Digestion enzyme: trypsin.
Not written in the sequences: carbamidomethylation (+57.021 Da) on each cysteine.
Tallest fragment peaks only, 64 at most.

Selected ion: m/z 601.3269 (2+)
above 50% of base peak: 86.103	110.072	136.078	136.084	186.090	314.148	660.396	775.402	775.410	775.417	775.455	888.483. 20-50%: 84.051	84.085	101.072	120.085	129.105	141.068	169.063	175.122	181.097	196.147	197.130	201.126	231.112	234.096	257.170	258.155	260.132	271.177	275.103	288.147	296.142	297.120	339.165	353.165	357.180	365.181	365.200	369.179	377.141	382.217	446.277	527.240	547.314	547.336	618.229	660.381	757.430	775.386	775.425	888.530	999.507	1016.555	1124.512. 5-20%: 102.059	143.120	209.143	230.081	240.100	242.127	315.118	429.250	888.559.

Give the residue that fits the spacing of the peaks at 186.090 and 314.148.
Spacing 128.058 -> glutamine (Q), residue mass 128.059.

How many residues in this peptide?
Length: 11 residues.

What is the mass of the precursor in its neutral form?
Mass (neutral) 1200.639 Da, computed as (m/z − 1.00728) × 2.

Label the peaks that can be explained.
[(101.072, "immonium Q"), (169.063, "b2-NH3+"), (175.122, "y1+"), (186.090, "b2+"), (271.177, "y2-NH3+"), (296.142, "b3-H2O+"), (297.120, "b3-NH3+"), (314.148, "b3+"), (357.180, "QID internal"), (429.250, "y4-NH3+"), (446.277, "y4+"), (547.314, "y5+"), (660.396, "y6+"), (757.430, "y7-H2O+"), (775.425, "y7+"), (888.530, "y8+"), (1016.555, "y9+")]

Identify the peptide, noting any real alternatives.
1) ANQIDITGTIR, probability 99%

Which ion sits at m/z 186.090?
The peak at m/z 186.090 is assigned to b2+, which represents the first 2 residues (AN), charge 1+.

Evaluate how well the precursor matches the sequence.
Error in ppm: -5.8 (calculated m/z 601.3304).

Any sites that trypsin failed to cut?
No, none.

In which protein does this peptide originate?
Autotransporter domain-containing protein (BCM300_00631, A0A238GV03, Helicobacter pylori), residues 987 to 997; it is shared, with other genes numbering 24.